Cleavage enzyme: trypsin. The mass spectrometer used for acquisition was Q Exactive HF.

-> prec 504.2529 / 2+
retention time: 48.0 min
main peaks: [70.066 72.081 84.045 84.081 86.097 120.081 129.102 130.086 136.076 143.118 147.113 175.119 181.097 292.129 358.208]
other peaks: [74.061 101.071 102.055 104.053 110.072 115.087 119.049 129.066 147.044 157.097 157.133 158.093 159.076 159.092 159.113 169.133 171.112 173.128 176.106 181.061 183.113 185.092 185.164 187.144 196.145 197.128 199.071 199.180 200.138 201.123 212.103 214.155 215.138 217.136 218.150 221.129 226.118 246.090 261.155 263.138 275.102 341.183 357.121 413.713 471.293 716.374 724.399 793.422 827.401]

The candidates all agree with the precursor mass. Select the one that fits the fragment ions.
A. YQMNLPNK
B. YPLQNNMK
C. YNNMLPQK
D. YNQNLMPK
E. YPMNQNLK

A = YQMNLPNK.

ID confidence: very high
Interpreted peaks: 70.066 imm. P; 84.045 imm. Q-NH3; 84.081 imm. K-NH3; 86.097 imm. L/I; 101.071 imm. Q; 104.053 imm. M; 129.102 y1-H2O; 130.086 y1-NH3; 136.076 imm. Y; 147.113 y1; 212.103 internal-PN; 246.090 internal-MN; 261.155 y2; 275.102 b2-NH3; 292.129 b2; 341.183 y3-NH3; 358.208 y3; 471.293 y4; 716.374 y6; 827.401 y7-NH3